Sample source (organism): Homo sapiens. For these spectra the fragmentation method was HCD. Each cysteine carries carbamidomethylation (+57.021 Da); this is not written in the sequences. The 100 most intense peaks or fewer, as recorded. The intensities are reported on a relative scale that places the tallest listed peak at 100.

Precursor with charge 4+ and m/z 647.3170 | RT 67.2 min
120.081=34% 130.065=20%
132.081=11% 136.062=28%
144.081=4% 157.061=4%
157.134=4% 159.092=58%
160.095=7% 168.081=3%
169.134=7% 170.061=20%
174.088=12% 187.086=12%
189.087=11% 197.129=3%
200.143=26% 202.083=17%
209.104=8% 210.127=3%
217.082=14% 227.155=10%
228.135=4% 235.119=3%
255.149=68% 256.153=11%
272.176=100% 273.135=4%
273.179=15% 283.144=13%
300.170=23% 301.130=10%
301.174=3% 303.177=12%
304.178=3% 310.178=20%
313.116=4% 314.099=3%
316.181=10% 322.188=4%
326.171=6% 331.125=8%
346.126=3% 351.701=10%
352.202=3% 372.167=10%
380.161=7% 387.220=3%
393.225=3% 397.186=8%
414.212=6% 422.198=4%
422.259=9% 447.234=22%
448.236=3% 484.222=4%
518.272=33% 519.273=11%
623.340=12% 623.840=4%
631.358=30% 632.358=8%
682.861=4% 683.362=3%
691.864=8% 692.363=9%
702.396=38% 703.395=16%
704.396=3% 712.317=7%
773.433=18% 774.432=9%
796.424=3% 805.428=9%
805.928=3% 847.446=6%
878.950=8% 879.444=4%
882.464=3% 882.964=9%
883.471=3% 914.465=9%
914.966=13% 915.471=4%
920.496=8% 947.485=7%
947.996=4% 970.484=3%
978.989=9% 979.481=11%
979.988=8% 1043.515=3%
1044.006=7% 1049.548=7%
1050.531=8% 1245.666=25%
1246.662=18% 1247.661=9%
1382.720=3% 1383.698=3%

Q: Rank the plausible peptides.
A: {"WLNSEEAM[Oxidation]NLHPVEFAALAHYK": "very high"}

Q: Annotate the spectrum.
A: [(310.178, "y2"), (447.234, "y3"), (518.272, "y4"), (631.358, "y5"), (316.181, "y5(2+)"), (702.396, "y6"), (351.701, "y6(2+)"), (773.433, "y7"), (387.220, "y7(2+)"), (920.496, "y8"), (1049.548, "y9"), (1245.666, "y11"), (623.340, "y11(2+)"), (1382.720, "y12"), (691.864, "y12(2+)"), (805.428, "y14(2+)"), (878.950, "y15(2+)"), (914.465, "y16(2+)"), (978.989, "y17(2+)"), (1043.515, "y18(2+)"), (300.170, "b2"), (414.212, "b3"), (682.861, "y12-H2O(2+)"), (796.424, "y14-H2O(2+)"), (882.464, "y16-CH4SO(2+)"), (397.186, "b3-NH3"), (484.222, "b4-NH3"), (272.176, "a2"), (169.134, "int(PV-CO)"), (174.088, "int(NS-CO)"), (189.087, "int(SE-CO)"), (197.129, "int(PV)"), (202.083, "int(NS)"), (209.104, "int(AH)"), (217.082, "int(SE)"), (228.135, "int(LN)"), (235.119, "int(HP)"), (273.135, "int(HY-CO)"), (301.130, "int(HY)"), (313.116, "int(NSE-H2O)"), (322.188, "int(LAH)"), (326.171, "int(PVE)"), (331.125, "int(NSE)"), (346.126, "int(SEE)"), (372.167, "int(AHY)"), (393.225, "int(ALAH)"), (120.081, "imm(F)"), (159.092, "imm(W)"), (160.095, "imm(W) 13C"), (273.179, "a2 13C"), (301.174, "b2 13C"), (352.202, "y6(2+) 13C"), (448.236, "y3 13C"), (519.273, "y4 13C"), (623.840, "y11(2+) 13C"), (632.358, "y5 13C"), (683.362, "y12-H2O(2+) 13C"), (692.363, "y12(2+) 13C"), (703.395, "y6 13C"), (704.396, "y6 13C2"), (774.432, "y7 13C"), (805.928, "y14(2+) 13C"), (879.444, "y15(2+) 13C"), (914.966, "y16(2+) 13C"), (915.471, "y16(2+) 13C2"), (1246.662, "y11 13C"), (1247.661, "y11 13C2")]

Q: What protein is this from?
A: Protein adenylyltransferase FICD (FICD, Q9BVA6), residues 337 to 358.

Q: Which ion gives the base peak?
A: At m/z 272.176 the ion is a2, which denotes the first 2 residues (WL), charge 1+, minus CO.

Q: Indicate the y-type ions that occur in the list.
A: y2, y3, y4, y5, y6, y7, y8, y9, y11, y12, y14, y15, y16, y17 and y18.

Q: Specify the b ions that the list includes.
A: b2 and b3.